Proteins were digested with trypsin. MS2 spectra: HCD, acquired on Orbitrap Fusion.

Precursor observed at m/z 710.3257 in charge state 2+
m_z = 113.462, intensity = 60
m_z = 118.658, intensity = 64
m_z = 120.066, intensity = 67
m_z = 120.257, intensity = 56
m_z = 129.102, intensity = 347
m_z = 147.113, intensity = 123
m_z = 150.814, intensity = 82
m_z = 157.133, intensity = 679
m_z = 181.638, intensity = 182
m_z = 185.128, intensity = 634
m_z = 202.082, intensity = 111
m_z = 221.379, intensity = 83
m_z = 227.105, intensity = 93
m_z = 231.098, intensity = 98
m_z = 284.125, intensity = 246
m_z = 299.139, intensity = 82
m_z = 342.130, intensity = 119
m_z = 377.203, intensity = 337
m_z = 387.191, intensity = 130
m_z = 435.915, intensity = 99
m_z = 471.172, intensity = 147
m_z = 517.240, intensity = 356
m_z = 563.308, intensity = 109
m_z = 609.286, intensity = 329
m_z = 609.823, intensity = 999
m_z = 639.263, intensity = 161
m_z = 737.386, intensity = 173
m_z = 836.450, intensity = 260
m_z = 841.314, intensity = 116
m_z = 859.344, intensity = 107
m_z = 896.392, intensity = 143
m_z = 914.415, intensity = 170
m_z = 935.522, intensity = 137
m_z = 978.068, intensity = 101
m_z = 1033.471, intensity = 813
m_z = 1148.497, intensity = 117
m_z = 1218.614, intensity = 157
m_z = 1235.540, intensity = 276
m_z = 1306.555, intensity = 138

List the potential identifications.
IASDPEDESVKET [99%]

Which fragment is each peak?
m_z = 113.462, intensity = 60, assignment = unassigned
m_z = 118.658, intensity = 64, assignment = unassigned
m_z = 120.066, intensity = 67, assignment = y1
m_z = 120.257, intensity = 56, assignment = unassigned
m_z = 129.102, intensity = 347, assignment = unassigned
m_z = 147.113, intensity = 123, assignment = unassigned
m_z = 150.814, intensity = 82, assignment = unassigned
m_z = 157.133, intensity = 679, assignment = a2
m_z = 181.638, intensity = 182, assignment = unassigned
m_z = 185.128, intensity = 634, assignment = b2
m_z = 202.082, intensity = 111, assignment = unassigned
m_z = 221.379, intensity = 83, assignment = unassigned
m_z = 227.105, intensity = 93, assignment = int(PE)
m_z = 231.098, intensity = 98, assignment = y2-18
m_z = 284.125, intensity = 246, assignment = unassigned
m_z = 299.139, intensity = 82, assignment = unassigned
m_z = 342.130, intensity = 119, assignment = int(DPE)
m_z = 377.203, intensity = 337, assignment = y3
m_z = 387.191, intensity = 130, assignment = b4
m_z = 435.915, intensity = 99, assignment = unassigned
m_z = 471.172, intensity = 147, assignment = int(PEDE)
m_z = 517.240, intensity = 356, assignment = y9^2
m_z = 563.308, intensity = 109, assignment = y5
m_z = 609.286, intensity = 329, assignment = unassigned
m_z = 609.823, intensity = 999, assignment = unassigned
m_z = 639.263, intensity = 161, assignment = unassigned
m_z = 737.386, intensity = 173, assignment = unassigned
m_z = 836.450, intensity = 260, assignment = unassigned
m_z = 841.314, intensity = 116, assignment = unassigned
m_z = 859.344, intensity = 107, assignment = unassigned
m_z = 896.392, intensity = 143, assignment = unassigned
m_z = 914.415, intensity = 170, assignment = unassigned
m_z = 935.522, intensity = 137, assignment = unassigned
m_z = 978.068, intensity = 101, assignment = unassigned
m_z = 1033.471, intensity = 813, assignment = y9
m_z = 1148.497, intensity = 117, assignment = y10
m_z = 1218.614, intensity = 157, assignment = unassigned
m_z = 1235.540, intensity = 276, assignment = y11
m_z = 1306.555, intensity = 138, assignment = y12

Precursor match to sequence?
Against the calculated m/z of 710.3279, the error is -3.1 ppm.